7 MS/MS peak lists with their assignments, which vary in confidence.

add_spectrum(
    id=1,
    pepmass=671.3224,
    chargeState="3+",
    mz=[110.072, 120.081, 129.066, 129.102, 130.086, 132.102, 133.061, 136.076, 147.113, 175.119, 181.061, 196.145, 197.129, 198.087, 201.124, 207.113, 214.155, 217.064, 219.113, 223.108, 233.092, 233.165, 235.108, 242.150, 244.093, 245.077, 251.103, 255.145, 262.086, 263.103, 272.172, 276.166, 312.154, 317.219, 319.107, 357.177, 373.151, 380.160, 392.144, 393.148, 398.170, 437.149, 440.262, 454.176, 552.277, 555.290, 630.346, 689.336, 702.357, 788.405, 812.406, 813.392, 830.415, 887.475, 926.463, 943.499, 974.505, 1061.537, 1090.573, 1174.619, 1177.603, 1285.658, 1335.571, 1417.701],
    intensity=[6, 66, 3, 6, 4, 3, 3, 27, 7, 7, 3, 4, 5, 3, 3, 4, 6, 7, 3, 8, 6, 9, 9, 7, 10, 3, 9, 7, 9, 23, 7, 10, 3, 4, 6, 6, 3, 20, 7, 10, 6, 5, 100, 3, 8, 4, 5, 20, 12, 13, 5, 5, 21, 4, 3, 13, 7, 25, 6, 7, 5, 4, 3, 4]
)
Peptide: M[Oxidation]NGYIDQISSVVHFETR
Confidence: 0.99
PTMs: oxidation on M1 | Calculated mass: 2010.9469 Da | Bond coverage: 12 of 16
Peak identities: Imm-F at 120.08; Imm-Y at 136.08; y9 at 1061.54; y5 at 689.34; y6 at 788.41; y2 at 276.17; b2 at 262.09; y4 at 552.28; y1 at 175.12; y8 at 974.51; y10 at 1174.62; internal-IDQ at 357.18; Imm-H at 110.07; b3 at 319.11; y12 at 1417.70; y7 at 887.48; y11-NH3 at 1285.66; b2-CH4SO at 198.09

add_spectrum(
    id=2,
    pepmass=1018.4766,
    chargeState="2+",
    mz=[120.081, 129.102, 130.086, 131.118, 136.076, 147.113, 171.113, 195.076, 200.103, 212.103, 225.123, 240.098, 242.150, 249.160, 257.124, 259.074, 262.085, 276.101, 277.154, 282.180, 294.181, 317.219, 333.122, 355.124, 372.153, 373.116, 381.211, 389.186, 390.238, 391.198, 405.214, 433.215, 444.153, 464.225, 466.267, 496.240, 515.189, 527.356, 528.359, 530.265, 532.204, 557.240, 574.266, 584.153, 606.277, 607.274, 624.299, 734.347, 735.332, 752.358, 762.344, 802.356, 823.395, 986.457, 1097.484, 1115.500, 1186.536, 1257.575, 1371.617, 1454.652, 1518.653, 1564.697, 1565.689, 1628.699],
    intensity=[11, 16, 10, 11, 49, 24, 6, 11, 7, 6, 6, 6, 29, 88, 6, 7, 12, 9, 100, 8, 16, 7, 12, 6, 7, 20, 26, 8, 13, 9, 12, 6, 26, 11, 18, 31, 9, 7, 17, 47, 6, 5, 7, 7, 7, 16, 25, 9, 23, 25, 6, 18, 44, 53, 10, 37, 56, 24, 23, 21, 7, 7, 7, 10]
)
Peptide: LYLQM[Oxidation]NAAEYAQQDSFK
Confidence: 0.99
PTMs: oxidation on M5 | Calculated mass: 2034.9357 Da | Bond coverage: 15 of 16 | Organism: Spodoptera frugiperda
Peak identities: b2 at 277.15; a2 at 249.16; y10 at 1186.54; y8 at 986.46; Imm-Y at 136.08; y7 at 823.40; y9 at 1115.50; y4 at 496.24; internal-LQ at 242.15; y3 at 381.21; y5 at 624.30; y6 at 752.36; y1 at 147.11; y11 at 1257.58; y12 at 1371.62; y6-NH3 at 735.33; y13-CH4SO at 1454.65; y5-NH3 at 607.27; y1-H2O at 129.10; y2 at 294.18; b3 at 390.24; internal-YLQ at 405.21; internal-M[Oxidation]N at 262.09; internal-M[Oxidation]NA at 333.12; Imm-F at 120.08; y9-H2O at 1097.48; y1-NH3 at 130.09; y14-H2O at 1628.70; y6-H2O at 734.35; internal-QM[Oxidation] at 276.10; internal-LQM[Oxidation] at 389.19; internal-QQD at 372.15; y13 at 1518.65; internal-AQ at 200.10; b6-NH3 at 762.34; internal-QQ at 257.12

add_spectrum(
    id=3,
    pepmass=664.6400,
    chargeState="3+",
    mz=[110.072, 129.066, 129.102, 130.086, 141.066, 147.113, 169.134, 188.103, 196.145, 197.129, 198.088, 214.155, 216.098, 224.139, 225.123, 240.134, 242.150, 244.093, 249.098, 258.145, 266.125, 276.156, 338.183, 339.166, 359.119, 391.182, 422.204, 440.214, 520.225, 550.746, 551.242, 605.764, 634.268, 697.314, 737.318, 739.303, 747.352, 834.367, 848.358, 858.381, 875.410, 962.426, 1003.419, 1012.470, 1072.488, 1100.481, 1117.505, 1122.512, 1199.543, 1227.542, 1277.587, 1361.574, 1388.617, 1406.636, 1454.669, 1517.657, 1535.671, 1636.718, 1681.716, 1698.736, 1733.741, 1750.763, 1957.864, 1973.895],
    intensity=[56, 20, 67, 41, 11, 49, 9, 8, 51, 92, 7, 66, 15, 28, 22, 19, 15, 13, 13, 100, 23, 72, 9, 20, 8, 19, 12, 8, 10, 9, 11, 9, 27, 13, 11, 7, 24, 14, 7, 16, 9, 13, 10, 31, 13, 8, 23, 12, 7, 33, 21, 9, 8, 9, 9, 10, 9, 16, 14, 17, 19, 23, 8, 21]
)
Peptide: QLNTEEHQHQINEDEK
Confidence: 0.99
PTMs: none | Calculated mass: 1990.8981 Da | Bond coverage: 13 of 15 | Organism: Spodoptera frugiperda
Peak identities: y2-H2O at 258.15; y2 at 276.16; y1-H2O at 129.10; a2 at 214.16; Imm-H at 110.07; y1 at 147.11; y1-NH3 at 130.09; b10-H2O at 1227.54; y8 at 1012.47; b2-H2O at 224.14; y5 at 634.27; y6 at 747.35; y14 at 1750.76; b9 at 1117.51; internal-HQ at 266.13; b2-NH3 at 225.12; y10 at 1277.59; b3-NH3 at 339.17; y3 at 391.18; y14-NH3 at 1733.74; b14-H2O at 1698.74; y7-NH3 at 858.38; y13 at 1636.72; b2 at 242.15; internal-NT at 216.10; b7-H2O at 834.37; b6-H2O at 697.31; b8-H2O at 962.43; internal-NE at 244.09; y9-H2O at 1122.51; b9-NH3++ isotope at 551.24; y4 at 520.23; y12-H2O at 1517.66; b9-NH3++ at 550.75; b3-H2O at 338.18; y11 at 1406.64; y7 at 875.41; b12-H2O at 1454.67; y12 at 1535.67; internal-NED at 359.12; b4-NH3 at 440.21; y11-H2O at 1388.62; b9-NH3 at 1100.48; internal-NT-CO at 188.10; internal-NT-H2O at 198.09

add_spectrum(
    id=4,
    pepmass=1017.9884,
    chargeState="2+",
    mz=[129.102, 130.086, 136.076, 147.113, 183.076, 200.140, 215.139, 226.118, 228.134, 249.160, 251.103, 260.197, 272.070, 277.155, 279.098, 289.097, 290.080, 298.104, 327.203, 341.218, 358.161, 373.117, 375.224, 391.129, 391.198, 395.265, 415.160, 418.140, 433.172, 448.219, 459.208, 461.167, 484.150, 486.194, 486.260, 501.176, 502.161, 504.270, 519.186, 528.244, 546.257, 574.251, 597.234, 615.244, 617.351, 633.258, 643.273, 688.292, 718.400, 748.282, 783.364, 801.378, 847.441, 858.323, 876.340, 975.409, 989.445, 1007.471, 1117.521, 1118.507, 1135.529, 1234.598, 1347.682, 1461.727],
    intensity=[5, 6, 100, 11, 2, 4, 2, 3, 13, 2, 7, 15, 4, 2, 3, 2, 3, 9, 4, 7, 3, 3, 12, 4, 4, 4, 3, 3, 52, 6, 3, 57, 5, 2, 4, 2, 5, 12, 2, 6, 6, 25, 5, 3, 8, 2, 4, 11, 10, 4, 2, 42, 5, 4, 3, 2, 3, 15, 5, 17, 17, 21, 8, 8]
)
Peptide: [Gln->pyro-Glu]-QADYLNLVQC[Carbamidomethyl]ETLEDLK
Confidence: 0.99
PTMs: cyclisation to pyroglutamate on the N-terminus and carbamidomethylation on C10 | Calculated mass: 2033.9616 Da | Bond coverage: 15 of 16
Peak identities: Imm-Y at 136.08; b4 at 461.17; a4 at 433.17; b7 at 801.38; b5 at 574.25; y10 at 1234.60; y9-NH3 at 1118.51; y9 at 1135.53; y2 at 260.20; y8 at 1007.47; internal-LN at 228.13; y3 at 375.22; y4 at 504.27; b6 at 688.29; y1 at 147.11; y6 at 718.40; b3 at 298.10; y12 at 1461.73; y11 at 1347.68; y5 at 617.35; internal-DY-CO at 251.10; internal-LNL at 341.22; a5 at 546.26; y1-NH3 at 130.09; y7 at 847.44; y1-H2O at 129.10; y9-H2O at 1117.52; internal-LN-CO at 200.14; internal-C[Carbamidomethyl]ET at 391.13; internal-YLN at 391.20; internal-NLV at 327.20; internal-C[Carbamidomethyl]E-H2O at 272.07; y4-H2O at 486.26; internal-LED at 358.16; internal-C[Carbamidomethyl]ET-H2O at 373.12; internal-C[Carbamidomethyl]E at 290.08; internal-DY at 279.10; internal-QC[Carbamidomethyl]E at 418.14; internal-TLED at 459.21; b7-H2O at 783.36; internal-QC[Carbamidomethyl] at 289.10; b2 at 183.08; internal-YL-CO at 249.16; internal-YL at 277.16; internal-QC[Carbamidomethyl]ET at 519.19; internal-TL at 215.14

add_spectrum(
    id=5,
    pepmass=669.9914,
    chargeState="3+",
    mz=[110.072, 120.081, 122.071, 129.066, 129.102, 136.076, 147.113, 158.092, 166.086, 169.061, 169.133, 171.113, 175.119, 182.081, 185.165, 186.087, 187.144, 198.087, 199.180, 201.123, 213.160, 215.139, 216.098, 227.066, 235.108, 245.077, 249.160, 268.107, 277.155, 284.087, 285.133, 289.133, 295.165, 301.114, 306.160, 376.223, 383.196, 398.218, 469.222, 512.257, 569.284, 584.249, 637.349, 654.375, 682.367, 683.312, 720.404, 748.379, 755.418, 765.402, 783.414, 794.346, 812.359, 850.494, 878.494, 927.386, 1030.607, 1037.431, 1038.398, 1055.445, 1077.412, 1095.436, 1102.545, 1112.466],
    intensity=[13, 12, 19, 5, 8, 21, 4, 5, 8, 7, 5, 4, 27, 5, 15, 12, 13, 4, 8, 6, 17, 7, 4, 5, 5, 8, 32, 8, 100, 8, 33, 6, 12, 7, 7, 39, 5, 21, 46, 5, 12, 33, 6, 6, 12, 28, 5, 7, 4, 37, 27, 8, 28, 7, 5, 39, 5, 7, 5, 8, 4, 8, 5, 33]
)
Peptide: FHINGLTIGQDEVDYMR
Confidence: 0.99
PTMs: none | Calculated mass: 2006.9520 Da | Bond coverage: 15 of 16
Peak identities: y3 at 469.22; y7 at 927.39; b7-H2O at 765.40; y9 at 1112.47; y4 at 584.25; b2 at 285.13; y5 at 683.31; y6 at 812.36; b7 at 783.41; y1 at 175.12; Imm-Y at 136.08; b3 at 398.22; internal-LT-CO at 187.14; Imm-H at 110.07; b6 at 682.37; b5 at 569.28; Imm-F at 120.08; internal-GQ at 186.09; y9-NH3 at 1095.44; internal-DE at 245.08; y8 at 1055.45; y6-H2O at 794.35; y2 at 306.16; internal-LT at 215.14; y8-H2O at 1037.43; internal-GQD at 301.11; a6 at 654.38; y2-NH3 at 289.13; b4 at 512.26; b8-H2O at 878.49; y1-NH3 at 158.09; internal-DE-H2O at 227.07; a7 at 755.42; internal-GL at 171.11

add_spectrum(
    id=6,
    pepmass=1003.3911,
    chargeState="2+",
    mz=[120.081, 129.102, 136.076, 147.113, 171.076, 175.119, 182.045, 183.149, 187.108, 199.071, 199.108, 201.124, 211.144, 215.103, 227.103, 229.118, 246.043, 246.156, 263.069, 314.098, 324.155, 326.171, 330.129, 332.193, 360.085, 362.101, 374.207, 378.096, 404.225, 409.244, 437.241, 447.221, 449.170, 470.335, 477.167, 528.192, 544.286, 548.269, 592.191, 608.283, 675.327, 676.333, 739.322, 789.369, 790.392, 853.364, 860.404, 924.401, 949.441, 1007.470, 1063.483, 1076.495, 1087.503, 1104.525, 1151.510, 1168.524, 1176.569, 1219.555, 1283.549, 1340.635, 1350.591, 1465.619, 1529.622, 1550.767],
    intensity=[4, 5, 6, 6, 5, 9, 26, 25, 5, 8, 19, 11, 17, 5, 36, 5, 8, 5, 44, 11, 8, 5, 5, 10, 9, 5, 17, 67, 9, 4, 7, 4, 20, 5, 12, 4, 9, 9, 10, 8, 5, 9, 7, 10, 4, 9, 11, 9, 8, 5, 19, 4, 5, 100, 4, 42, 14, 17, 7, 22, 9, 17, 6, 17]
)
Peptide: M[Oxidation]DMDVDGSENFSNASEGGK
Confidence: 0.55
Peak identities: b2 at 263.07; y6 at 548.27; b2-CH4SO at 199.07; y13 at 1283.55; y1 at 147.11; y1-H2O at 129.10; y2-NH3 at 187.11; Imm-F at 120.08

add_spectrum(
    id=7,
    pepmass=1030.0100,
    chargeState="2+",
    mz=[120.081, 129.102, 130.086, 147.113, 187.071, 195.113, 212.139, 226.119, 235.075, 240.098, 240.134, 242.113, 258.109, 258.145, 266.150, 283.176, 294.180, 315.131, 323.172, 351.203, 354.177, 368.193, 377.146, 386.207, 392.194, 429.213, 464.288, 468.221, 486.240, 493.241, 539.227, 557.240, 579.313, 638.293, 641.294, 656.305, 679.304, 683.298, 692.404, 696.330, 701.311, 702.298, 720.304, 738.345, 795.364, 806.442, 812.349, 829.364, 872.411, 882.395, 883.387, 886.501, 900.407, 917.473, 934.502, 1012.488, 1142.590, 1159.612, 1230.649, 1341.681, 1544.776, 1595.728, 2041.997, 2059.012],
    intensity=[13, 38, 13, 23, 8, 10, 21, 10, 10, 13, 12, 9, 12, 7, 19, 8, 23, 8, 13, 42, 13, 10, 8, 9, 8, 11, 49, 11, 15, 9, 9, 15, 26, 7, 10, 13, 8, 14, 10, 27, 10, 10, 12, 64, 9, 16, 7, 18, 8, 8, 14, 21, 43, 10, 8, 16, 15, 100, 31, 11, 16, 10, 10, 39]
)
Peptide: KEQEGEQAPQQNLDLGFK
Confidence: 0.99
PTMs: none | Calculated mass: 2058.0018 Da | Bond coverage: 14 of 17
Peak identities: y10 at 1159.61; y4 at 464.29; b8 at 900.41; y3 at 351.20; p at 2059.01; y1-H2O at 129.10; y11 at 1230.65; internal-PQQNLD at 696.33; y5 at 579.31; y1 at 147.11; y2 at 294.18; b7 at 829.36; y7 at 806.44; y14 at 1544.78; y10-NH3 at 1142.59; b6-H2O at 683.30; b8-NH3 at 883.39; Imm-F at 120.08; internal-EQ-H2O at 240.10; internal-PQQ at 354.18; y1-NH3 at 130.09; internal-EQ at 258.11; b2-H2O at 240.13; y12-NH3 at 1341.68; internal-PQQN at 468.22; b14 at 1595.73; internal-PQ at 226.12; b3-H2O at 368.19; y8-NH3 at 917.47; y6 at 692.40; b6 at 701.31; b3 at 386.21; y8 at 934.50; internal-EG at 187.07; a8 at 872.41; b8-H2O at 882.40; internal-QEG at 315.13; b7-NH3 at 812.35; b2 at 258.15

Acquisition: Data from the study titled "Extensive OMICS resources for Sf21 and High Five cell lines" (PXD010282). Species listed for the study: Spodoptera frugiperda and Trichoplusia ni. Cleaved with trypsin. Note that fragments of known charge are reported as if singly charged.